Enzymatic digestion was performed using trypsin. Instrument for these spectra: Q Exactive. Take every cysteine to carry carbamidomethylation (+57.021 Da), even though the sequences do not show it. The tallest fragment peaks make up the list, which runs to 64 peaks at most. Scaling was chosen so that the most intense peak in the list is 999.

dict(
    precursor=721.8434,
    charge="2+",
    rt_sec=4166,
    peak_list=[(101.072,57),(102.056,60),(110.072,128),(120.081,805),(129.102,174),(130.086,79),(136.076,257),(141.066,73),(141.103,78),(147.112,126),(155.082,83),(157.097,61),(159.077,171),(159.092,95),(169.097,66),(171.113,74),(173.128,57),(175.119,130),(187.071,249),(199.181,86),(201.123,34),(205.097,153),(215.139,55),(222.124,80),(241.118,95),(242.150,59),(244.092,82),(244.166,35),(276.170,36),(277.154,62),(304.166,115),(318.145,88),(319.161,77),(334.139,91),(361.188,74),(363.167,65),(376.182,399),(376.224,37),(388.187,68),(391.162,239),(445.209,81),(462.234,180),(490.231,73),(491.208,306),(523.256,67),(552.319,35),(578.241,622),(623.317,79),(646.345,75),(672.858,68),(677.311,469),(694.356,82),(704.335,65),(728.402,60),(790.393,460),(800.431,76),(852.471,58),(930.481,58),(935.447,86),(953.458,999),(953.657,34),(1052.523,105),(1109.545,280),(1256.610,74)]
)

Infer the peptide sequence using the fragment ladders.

At charge 2+, a precursor m/z of 721.8434 gives a neutral mass of 1441.672 Da.

y ions read from the C-terminal end; the starting point is water plus a proton (19.018):
y1 147.112: +128.094 = K
y3 319.161: +172.049 = possibly D + G (order not shown)
y4 376.182: +57.021 = G
y5 491.208: +115.026 = D
y6 578.241: +87.033 = S
y7 677.311: +99.070 = V
y8 790.393: +113.082 = L/I
y9 953.458: +163.065 = Y
y10 1052.523: +99.065 = V
y11 1109.545: +57.022 = G
y12 1256.610: +147.065 = F
Subtract the last y ion from the whole peptide (MH+): 186.07 = possibly W, or A + D, or E + G (order not shown)

Series: b; read from: N-terminus; start: a proton (1.007):
b(n) 187.071: +186.064 = possibly W, or A + D, or E + G (order not shown)
b(n) 334.139: +147.068 = F
b(n) 391.162: +57.023 = G
b(n) 490.231: +99.069 = V

The steps fix {186.064}FGVYLVSDG{172.049}K, where a mass stands for residues that they leave open. L = Leu or Ile.

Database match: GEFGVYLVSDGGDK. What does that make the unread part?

186.064 = GE (calculated 186.064)
172.049 = GD (calculated 172.048)
Calculated mass 1441.673 Da; observed 1441.672 Da.

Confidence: very strong
Ion assignments:
y9: 953.458
immonium F: 120.081
y6: 578.241
y7: 677.311
y8: 790.393
y4: 376.182
y5: 491.208
y11: 1109.545
immonium Y: 136.076
b2: 187.071
b4: 391.162
a5: 462.234
y1-H2O: 129.102
a2: 159.077
int FG: 205.097
y1: 147.112
int FGV: 304.166
y10: 1052.523
b3: 334.139
y9-H2O: 935.447
y1-NH3: 130.086
y3: 319.161
y12: 1256.610
b5: 490.231
a4: 363.167
int YL: 277.154
int GV: 157.097
immonium E: 102.056
int VYL: 376.224